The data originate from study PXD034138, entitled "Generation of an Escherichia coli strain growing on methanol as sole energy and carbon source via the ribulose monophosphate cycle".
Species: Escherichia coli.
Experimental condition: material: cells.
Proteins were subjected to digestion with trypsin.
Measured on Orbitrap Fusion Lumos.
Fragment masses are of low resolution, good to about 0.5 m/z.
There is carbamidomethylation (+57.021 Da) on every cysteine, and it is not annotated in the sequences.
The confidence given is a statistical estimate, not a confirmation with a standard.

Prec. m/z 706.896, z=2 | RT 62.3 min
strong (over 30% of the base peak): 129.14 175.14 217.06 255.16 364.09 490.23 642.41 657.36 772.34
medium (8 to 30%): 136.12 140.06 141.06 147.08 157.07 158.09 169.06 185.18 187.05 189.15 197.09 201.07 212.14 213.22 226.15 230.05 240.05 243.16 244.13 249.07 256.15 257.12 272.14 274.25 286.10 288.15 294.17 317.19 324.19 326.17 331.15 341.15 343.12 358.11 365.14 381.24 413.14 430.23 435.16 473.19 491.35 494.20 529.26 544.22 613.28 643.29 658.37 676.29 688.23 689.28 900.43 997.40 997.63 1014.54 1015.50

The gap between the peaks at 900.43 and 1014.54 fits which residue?
For a gap of 114.11, the match is asparagine (N), with residue mass 114.04.

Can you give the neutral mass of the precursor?
1411.777 Da, which is the difference m/z − 1.00728 multiplied by 2.

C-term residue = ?
R, that is, arginine.

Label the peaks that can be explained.
m/z 157.07: y1-H2O
m/z 158.09: y1-NH3
m/z 169.06: b2-H2O
m/z 175.14: y1
m/z 187.05: b2
m/z 274.25: y2
m/z 286.10: b3
m/z 381.24: b4-H2O
m/z 430.23: y4
m/z 544.22: y5
m/z 642.41: y12²⁺
m/z 657.36: y6
m/z 658.37: y6 isotope
m/z 772.34: y7
m/z 900.43: y8
m/z 1014.54: y9
m/z 1015.50: y9 isotope

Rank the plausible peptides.
1) EGVINKDINGVVR | secure

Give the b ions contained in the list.
b2 and b3.

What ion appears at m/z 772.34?
What appears at m/z 772.34 is y7, namely the last 7 residues (DINGVVR), charge 1+.

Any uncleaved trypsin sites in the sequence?
1 found, after K6.

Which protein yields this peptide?
Ferrienterobactin receptor (fepA, P05825), residues 248 to 260.